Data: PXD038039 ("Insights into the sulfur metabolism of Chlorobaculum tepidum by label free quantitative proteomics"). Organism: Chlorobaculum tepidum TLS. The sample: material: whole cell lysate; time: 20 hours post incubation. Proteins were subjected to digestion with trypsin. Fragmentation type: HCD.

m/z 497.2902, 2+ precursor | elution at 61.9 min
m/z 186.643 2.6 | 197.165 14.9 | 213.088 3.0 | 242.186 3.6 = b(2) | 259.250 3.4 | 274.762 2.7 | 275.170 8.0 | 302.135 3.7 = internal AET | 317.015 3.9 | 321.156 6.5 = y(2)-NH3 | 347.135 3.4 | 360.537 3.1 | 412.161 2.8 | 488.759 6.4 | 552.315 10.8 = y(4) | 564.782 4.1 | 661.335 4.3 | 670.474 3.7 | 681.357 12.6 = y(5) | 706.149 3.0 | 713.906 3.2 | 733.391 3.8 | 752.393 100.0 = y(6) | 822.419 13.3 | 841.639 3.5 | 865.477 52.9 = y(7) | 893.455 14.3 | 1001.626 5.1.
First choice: KIAETIYR
Certainty: secure
Modified residues: none; Monoisotopic mass: 992.5655 Da; Error: +0.4 ppm; Share of listed intensity explained: 63%; From protein: Transcription termination/antitermination protein NusA (nusA, Q8KFT2); Protein positions: 475-482; Taxon: Chlorobaculum tepidum; Residues whose order the peaks leave open: T5-R8